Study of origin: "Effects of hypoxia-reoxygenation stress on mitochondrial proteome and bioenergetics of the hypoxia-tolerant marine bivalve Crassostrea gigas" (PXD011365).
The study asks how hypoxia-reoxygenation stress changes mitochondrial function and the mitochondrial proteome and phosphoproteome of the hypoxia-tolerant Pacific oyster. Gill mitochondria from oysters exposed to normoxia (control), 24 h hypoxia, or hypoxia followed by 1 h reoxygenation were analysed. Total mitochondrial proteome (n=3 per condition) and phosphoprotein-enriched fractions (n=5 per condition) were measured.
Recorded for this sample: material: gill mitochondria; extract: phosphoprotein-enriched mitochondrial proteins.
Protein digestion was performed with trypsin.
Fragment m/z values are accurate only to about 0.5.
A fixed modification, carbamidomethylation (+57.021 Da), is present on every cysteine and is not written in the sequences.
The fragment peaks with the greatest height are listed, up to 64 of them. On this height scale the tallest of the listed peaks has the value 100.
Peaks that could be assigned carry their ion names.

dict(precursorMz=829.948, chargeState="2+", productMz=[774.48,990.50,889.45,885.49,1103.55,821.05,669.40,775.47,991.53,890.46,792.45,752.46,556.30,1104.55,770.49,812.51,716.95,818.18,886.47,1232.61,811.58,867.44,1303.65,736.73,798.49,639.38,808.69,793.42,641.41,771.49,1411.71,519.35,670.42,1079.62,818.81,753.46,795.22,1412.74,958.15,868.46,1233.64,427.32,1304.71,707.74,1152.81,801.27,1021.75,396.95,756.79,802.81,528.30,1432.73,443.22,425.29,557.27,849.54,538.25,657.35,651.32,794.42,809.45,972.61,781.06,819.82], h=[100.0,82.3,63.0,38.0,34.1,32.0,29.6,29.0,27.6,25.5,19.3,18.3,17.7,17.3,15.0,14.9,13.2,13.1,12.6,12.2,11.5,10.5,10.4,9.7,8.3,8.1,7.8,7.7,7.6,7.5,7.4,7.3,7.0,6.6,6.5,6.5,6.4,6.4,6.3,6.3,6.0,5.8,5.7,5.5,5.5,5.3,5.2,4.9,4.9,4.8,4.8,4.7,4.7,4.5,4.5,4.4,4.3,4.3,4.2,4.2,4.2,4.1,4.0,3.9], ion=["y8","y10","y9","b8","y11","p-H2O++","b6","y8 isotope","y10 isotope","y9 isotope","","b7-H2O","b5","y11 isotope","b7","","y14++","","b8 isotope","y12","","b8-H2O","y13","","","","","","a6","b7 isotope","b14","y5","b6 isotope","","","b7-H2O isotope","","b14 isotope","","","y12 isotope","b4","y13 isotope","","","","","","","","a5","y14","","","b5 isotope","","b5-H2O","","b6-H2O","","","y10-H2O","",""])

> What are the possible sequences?
ILEAELTDPSASAITK
Probability correct: 0.99
Runners-up: none in contention

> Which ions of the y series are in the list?
y5, y8, y9, y10, y11, y12, y13 and y14.